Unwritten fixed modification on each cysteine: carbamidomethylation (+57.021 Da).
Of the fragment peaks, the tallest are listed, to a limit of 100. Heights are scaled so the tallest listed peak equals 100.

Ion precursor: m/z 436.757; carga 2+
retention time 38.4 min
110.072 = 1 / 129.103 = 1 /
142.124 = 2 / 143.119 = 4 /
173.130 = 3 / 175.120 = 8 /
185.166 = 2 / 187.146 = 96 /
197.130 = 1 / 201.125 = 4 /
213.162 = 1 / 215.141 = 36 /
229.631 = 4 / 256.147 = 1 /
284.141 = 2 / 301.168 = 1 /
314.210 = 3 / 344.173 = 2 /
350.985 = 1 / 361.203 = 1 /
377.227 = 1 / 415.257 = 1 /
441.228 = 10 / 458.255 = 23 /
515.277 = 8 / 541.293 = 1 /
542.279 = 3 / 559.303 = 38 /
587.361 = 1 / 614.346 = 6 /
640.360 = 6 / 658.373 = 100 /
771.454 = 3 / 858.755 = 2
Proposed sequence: TLVTPWR 99%
Mods: none | Calculated mass: 871.4916 Da | Share of listed intensity explained: 92% | Cleavages seen: 6 of 6 | Protein's organism: Homo sapiens | Order taken from the database: none
Assignments: 173.130 is internal VT-CO, 175.120 is y1, 185.166 is internal LV-CO, 187.146 is a2, 197.130 is b2-H2O, 201.125 is internal VT, 213.162 is internal LV, 215.141 is b2, 256.147 is internal PW-CO, 284.141 is internal PW, 314.210 is b3, 344.173 is y2-NH3, 361.203 is y2, 377.227 is y6-H2O++, 415.257 is b4, 441.228 is y3-NH3, 458.255 is y3, 541.293 is y4-H2O, 542.279 is y4-NH3, 559.303 is y4, 640.360 is y5-H2O, 658.373 is y5, 771.454 is y6

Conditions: Material from Homo sapiens was analysed. Fragmentation = HCD.